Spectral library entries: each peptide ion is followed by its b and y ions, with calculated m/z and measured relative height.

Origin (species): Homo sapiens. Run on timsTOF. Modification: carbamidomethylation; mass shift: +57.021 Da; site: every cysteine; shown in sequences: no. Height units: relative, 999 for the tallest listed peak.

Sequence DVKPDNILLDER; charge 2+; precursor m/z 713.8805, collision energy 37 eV
304.162 433 y2
343.198 911 b3
419.188 610 y3
440.250 448 b4
532.273 463 y4
555.277 463 b5
645.357 448 y5
669.320 507 b6
782.404 426 b7
872.484 573 y7
895.488 713 b8
987.511 676 y8
1008.572 382 b9
1084.563 999 y9
1123.599 470 b10
1212.658 610 y10

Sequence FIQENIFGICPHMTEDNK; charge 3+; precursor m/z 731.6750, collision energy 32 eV
261.156 671 y2
261.160 445 b2
389.218 569 b3
486.216 605 y8(2+)
566.232 773 y9(2+)
606.273 416 y5
622.774 591 y10(2+)
632.304 787 b5
651.284 554 y11(2+)
724.818 160 y12(2+)
728.856 430 b12(2+)
745.388 139 b6
838.382 999 y14(2+)
874.372 481 y7
902.903 605 y15(2+)
966.933 387 y16(2+)
966.935 416 b16(2+)
971.425 131 y8
1301.561 139 y11

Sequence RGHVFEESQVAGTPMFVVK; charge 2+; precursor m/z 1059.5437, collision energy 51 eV
214.130 999 b2
345.250 633 y3
450.257 588 b4
492.318 644 y4
597.326 843 b5
720.411 377 y6
855.411 289 b7
878.480 111 y8
942.443 444 b8
949.518 910 y9
1070.501 300 b9
1169.570 233 b10
1240.607 710 b11